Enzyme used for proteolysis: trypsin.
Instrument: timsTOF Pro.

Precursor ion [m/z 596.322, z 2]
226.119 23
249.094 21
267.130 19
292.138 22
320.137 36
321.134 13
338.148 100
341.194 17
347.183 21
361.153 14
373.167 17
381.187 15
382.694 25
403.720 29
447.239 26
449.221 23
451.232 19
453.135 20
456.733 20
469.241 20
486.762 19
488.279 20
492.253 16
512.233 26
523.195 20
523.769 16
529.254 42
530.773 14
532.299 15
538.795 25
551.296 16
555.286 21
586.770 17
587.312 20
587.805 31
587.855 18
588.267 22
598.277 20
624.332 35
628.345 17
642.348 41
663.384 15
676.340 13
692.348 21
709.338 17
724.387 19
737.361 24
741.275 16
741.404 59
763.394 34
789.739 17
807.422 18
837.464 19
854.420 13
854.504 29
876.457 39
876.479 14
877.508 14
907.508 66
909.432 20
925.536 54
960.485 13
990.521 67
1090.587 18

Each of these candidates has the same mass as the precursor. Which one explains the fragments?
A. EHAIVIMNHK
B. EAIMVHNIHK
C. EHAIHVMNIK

Answer: A (EHAIVIMNHK).

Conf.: confident, 99%
Peaks accounted for: b3 = 338.148; y6 = 741.404; y8 = 925.536; y4 = 529.254; y5 = 642.348; b3-H2O = 320.137; p-NH3^2 = 587.805; y7 = 854.504; y4-NH3 = 512.233; b2-H2O = 249.094; p-H2O^2 = 587.312; y6-NH3 = 724.387; b4 = 451.232; y7-NH3 = 837.464; b5-H2O = 532.299; b6 = 663.384; y3-NH3 = 381.187